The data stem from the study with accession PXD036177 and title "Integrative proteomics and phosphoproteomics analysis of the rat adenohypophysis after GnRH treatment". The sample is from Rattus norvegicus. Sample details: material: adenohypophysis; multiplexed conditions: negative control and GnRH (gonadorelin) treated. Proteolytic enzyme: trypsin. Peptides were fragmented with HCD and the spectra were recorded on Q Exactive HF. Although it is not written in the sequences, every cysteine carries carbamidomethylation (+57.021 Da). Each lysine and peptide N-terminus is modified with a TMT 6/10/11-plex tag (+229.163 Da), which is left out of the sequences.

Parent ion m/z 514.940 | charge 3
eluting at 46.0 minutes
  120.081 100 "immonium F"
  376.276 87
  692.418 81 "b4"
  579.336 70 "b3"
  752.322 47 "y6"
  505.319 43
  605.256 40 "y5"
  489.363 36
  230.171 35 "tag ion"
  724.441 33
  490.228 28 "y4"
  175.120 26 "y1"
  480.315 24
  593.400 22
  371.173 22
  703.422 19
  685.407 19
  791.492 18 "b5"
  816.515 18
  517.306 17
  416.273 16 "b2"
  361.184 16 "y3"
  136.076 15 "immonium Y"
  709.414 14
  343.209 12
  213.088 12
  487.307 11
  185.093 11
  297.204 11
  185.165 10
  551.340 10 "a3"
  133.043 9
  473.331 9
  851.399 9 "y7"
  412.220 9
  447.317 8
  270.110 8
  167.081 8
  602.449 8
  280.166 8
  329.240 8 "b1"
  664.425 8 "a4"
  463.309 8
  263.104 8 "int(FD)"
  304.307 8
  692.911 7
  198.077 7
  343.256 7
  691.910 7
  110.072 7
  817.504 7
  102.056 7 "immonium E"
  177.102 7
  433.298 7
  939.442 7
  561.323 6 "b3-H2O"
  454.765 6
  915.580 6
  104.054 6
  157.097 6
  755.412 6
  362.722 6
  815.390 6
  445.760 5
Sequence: VSYLVFDEADR
Confidence: confident, 99%
Competing matches: -
Formula: C67[13C]4H108N15[15N]O22
Monoisotopic mass: 1541.7929 Da
Matched intensity: 47%
Backbone bonds with an ion: 9 of 10
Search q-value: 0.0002
Source protein: ATP-dependent RNA helicase DDX42 (Ddx42, A0A8I5ZLP6)
Protein positions: 455-465
Protein's organism: Rattus norvegicus
Precursor neutral mass: 1541.798 Da
Order not fixed by the main ion series: A9-D10